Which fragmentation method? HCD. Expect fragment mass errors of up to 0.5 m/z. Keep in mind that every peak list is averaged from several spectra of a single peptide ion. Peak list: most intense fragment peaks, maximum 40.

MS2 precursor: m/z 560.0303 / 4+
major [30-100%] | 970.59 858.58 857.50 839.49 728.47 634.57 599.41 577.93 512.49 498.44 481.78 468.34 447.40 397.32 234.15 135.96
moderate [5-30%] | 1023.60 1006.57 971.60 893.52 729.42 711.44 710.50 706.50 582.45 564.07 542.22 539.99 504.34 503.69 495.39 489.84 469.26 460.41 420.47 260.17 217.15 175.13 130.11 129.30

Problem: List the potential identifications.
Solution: NFGPHHIGYMLLEEMAHLK (0.99)

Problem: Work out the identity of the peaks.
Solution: 130.11 -> y1-NH3, 135.96 -> imm. Y, 234.15 -> a2, 260.17 -> y2, 397.32 -> y3, 468.34 -> y4, 512.49 -> b9^2+, 542.22 -> y9^2+, 577.93 -> b10^2+, 582.45 -> y5-NH3, 599.41 -> y5, 634.57 -> b11^2+, 710.50 -> y6-H2O, 711.44 -> y6-NH3, 728.47 -> y6, 729.42 -> y6 isotope, 839.49 -> y7-H2O, 857.50 -> y7, 858.58 -> y7 isotope, 970.59 -> y8, 971.60 -> y8 isotope, 1023.60 -> b9